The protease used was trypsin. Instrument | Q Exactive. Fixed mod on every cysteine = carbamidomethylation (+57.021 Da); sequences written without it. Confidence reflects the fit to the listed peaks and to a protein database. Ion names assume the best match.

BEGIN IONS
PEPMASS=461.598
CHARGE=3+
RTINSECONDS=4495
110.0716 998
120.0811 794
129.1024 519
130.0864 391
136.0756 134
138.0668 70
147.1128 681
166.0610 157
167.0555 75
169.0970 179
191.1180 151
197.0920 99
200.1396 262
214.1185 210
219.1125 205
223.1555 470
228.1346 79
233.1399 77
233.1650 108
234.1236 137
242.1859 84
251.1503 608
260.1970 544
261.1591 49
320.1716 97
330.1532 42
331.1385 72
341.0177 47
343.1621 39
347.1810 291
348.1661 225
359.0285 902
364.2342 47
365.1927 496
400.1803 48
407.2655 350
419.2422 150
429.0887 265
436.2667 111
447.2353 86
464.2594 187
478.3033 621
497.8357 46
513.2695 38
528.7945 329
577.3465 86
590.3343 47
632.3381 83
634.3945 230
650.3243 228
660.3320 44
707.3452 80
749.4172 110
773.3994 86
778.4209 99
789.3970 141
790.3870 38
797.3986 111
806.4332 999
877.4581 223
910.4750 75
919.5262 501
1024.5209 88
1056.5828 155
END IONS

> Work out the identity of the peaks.
110.0716 is immonium H | 120.0811 is immonium F | 129.1024 is y1-H2O | 130.0864 is y1-NH3 | 147.1128 is y1 | 191.1180 is internal-AF-CO | 197.0920 is b2-NH3 | 200.1396 is internal-NL-CO | 214.1185 is b2 | 219.1125 is internal-AF | 223.1555 is internal-LH-CO | 228.1346 is internal-NL | 233.1650 is internal-FL-CO | 242.1859 is y2-H2O | 251.1503 is internal-LH | 260.1970 is y2 | 261.1591 is internal-FL | 343.1621 is internal-IGDG | 364.2342 is internal-LHI | 365.1927 is internal-NLH | 407.2655 is y3 | 436.2667 is a4 | 447.2353 is b4-NH3 | 464.2594 is b4 | 478.3033 is y4 | 528.7945 is y10(2+) | 577.3465 is b5 | 634.3945 is y6 | 749.4172 is y7 | 789.3970 is b8-NH3 | 806.4332 is y8 | 919.5262 is y9 | 1056.5828 is y10

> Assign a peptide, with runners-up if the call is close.
VNLHIGDGVAFLK
Conf.: confident, 99%

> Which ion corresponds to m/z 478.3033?
m/z 478.3033 is assigned as y4, that is, the last 4 residues (AFLK), charge 1+.

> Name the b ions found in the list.
b2, b4 and b5.